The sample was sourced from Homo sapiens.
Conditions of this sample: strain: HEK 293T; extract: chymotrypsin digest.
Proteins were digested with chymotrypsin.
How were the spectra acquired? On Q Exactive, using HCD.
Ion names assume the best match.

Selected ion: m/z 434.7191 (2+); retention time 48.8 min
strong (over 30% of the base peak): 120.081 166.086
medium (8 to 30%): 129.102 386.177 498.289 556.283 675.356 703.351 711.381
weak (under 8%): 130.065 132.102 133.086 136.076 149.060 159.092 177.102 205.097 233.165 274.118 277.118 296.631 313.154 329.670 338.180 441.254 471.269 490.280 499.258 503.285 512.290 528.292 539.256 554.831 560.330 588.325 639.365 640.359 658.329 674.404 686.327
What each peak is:
* 166.086 = y1 +F
* 313.154 = y2 +F
* 639.365 = y5 +RLG
* 386.177 = b3 +DNR
* 499.258 = b4 +L
* 556.283 = b5 +G
* 703.351 = b6 +F
* 539.256 = b5-17
* 686.327 = b6-17
* 471.269 = a4
* 528.292 = a5
* 675.356 = a6
* 177.102 = internal-GF-28
* 205.097 = internal-GF
* 441.254 = internal-NRLG
* 120.081 = F immonium
Candidate: DNRLGFF [0.99]
Mods: none; Elemental formula: C40H57N11O11; Precursor error: -0.3 ppm; Intensity explained: 75%; Bond coverage: 5 of 6; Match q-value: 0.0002; Source protein: Transcription termination factor 3, mitochondrial (MTERF3, Q96E29); Position in protein: 259-265; Taxon: Homo sapiens